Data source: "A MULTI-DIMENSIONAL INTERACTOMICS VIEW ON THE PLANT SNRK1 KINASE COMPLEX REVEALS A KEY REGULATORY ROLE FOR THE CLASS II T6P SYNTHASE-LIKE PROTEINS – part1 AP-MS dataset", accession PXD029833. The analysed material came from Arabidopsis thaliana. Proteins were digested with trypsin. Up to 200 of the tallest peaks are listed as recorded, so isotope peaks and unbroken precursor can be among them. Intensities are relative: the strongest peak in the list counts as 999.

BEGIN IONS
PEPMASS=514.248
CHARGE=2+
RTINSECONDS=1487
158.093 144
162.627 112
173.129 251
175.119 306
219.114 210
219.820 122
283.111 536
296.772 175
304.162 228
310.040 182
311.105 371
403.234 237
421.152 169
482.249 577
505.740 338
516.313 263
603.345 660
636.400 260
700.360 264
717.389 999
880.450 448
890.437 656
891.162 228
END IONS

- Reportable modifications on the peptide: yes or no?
  Yes. Present: oxidation on M1.

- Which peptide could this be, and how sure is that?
  M(ox)YNSLVER
Certainty: high
Other contenders: none in contention

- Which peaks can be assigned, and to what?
  158.09 (y(1)-17), 175.12 (y(1)), 283.11 (a(2)), 304.16 (y(2)), 311.11 (b(2)), 403.23 (y(3)), 482.25 (p-64^2), 505.74 (p-17^2), 516.31 (y(4)), 603.35 (y(5)), 700.36 (y(6)-17), 717.39 (y(6)), 880.45 (y(7))

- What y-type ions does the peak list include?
  y1, y2, y3, y4, y5, y6 and y7.

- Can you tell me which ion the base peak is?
  Ion y(6) is the peak at m/z 717.389: the last 6 residues (NSLVER), charge 1+.